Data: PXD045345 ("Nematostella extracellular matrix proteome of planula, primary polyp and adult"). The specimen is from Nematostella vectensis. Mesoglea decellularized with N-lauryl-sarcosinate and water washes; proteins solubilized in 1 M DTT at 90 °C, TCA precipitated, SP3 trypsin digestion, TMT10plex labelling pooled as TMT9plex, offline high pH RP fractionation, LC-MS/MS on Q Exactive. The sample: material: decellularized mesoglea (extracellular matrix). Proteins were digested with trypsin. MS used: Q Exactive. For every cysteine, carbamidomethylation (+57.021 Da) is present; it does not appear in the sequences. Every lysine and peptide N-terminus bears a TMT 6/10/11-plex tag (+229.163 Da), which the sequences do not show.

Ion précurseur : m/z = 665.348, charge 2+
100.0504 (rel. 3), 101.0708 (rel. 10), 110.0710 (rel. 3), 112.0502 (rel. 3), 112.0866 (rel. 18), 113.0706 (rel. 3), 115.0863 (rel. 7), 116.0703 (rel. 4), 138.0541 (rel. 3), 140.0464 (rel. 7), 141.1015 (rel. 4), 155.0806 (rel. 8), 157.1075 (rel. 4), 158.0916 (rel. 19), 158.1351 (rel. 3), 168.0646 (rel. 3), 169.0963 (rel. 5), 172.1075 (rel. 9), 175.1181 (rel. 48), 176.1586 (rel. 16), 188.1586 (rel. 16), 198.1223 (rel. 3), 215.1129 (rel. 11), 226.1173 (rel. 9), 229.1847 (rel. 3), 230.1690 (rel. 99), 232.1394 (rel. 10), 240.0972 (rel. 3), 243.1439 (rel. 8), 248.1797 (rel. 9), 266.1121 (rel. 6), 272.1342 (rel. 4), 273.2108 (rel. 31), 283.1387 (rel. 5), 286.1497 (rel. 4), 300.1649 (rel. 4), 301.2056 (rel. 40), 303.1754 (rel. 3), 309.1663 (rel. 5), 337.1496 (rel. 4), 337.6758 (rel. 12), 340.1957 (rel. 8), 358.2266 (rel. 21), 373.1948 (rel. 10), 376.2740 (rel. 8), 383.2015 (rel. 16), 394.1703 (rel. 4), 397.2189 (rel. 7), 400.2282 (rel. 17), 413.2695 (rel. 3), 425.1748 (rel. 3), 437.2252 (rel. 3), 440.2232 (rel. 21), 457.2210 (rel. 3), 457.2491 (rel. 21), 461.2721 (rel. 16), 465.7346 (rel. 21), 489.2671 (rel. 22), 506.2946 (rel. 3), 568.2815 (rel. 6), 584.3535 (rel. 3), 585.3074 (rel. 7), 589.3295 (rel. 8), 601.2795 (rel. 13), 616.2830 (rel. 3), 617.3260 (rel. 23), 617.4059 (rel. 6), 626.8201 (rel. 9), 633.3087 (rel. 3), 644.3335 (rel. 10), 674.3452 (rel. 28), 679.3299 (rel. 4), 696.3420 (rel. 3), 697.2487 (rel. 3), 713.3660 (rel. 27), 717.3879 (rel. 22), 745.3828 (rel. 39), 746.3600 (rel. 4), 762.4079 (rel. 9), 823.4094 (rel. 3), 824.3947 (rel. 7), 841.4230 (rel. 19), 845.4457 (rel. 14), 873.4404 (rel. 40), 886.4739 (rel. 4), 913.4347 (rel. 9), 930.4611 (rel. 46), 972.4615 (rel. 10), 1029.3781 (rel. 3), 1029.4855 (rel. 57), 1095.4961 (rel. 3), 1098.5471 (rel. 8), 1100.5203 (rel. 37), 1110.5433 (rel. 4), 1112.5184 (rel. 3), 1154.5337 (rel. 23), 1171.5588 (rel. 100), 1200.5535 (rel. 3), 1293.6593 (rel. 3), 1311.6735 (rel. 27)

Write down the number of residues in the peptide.
It contains 12 residues.

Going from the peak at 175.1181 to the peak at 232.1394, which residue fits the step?
Measured gap 57.0213 versus residue mass 57.0215: a match to glycine (G).

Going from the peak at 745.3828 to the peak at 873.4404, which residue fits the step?
It works out to 128.0576, which fits glutamine (Q) (residue mass 128.0586).

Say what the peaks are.
175.12 (y1 +R), 232.14 (y2 +G), 303.18 (y3 +A), 400.23 (y4 +P), 457.25 (y5 +G), 585.31 (y6 +Q), 713.37 (y8 +GA), 841.42 (y9 +Q), 972.46 (y10 +M), 1029.49 (y11 +G), 301.21 (b1 +A), 358.23 (b2 +G), 489.27 (b3 +M), 617.33 (b4 +Q), 674.35 (b5 +G), 745.38 (b6 +A), 873.44 (b7 +Q), 930.46 (b8 +G), 1098.55 (b10 +PA), 157.11 (y1-18), 158.09 (y1-17), 215.11 (y2-17), 286.15 (y3-17), 383.20 (y4-17), 440.22 (y5-17), 568.28 (y6-17), 696.34 (y8-17), 824.39 (y9-17), 913.43 (b8-17), 273.21 (a1), 461.27 (a3), 589.33 (a4), 717.39 (a6), 845.45 (a7), 141.10 (internal-PA-28), 155.08 (internal-GP), 169.10 (internal-PA), 226.12 (internal-GPA), 283.14 (internal-QGP), 101.07 (imm(Q)), 112.09 (imm(R-17)), 230.17 (whole tag)

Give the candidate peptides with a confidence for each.
AGMQGAQGPAGR (99%)

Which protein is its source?
Uncharacterized protein (NEMVEDRAFT_v1g151187, A7T9D4), residues 52 to 63.

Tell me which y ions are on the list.
y1, y2, y3, y4, y5, y6, y8, y9, y10 and y11.

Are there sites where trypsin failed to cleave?
Zero missed sites.